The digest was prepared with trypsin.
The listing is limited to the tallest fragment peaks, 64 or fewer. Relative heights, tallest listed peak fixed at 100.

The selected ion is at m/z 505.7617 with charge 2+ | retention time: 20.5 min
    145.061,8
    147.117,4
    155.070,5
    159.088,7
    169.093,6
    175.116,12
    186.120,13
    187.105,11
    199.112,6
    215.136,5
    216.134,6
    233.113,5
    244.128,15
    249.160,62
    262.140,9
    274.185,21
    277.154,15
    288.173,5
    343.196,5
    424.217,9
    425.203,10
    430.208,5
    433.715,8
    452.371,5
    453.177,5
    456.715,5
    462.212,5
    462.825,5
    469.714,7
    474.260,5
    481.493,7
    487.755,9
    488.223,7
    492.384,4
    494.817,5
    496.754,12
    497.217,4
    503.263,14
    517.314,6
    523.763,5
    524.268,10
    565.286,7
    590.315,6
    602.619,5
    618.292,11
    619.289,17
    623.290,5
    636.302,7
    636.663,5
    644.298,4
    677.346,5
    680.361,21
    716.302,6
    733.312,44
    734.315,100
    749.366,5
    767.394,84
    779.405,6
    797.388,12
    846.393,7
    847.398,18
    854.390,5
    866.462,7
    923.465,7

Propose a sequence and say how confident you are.
SGVSGVVYDK
Probability correct: 0.99

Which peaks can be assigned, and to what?
m/z 767.394: y7
m/z 680.361: y6
m/z 244.128: b3
m/z 496.754: precursor-H2O++
m/z 524.268: y4
m/z 425.203: y3
m/z 262.140: y2
m/z 145.061: b2
m/z 866.462: y8
m/z 846.393: b9-H2O
m/z 216.134: a3
m/z 343.196: internal VSGV

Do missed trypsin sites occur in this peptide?
Missed cleavages: none.

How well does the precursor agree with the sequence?
Referenced to the computed m/z of 505.7613, the error is +0.8 ppm.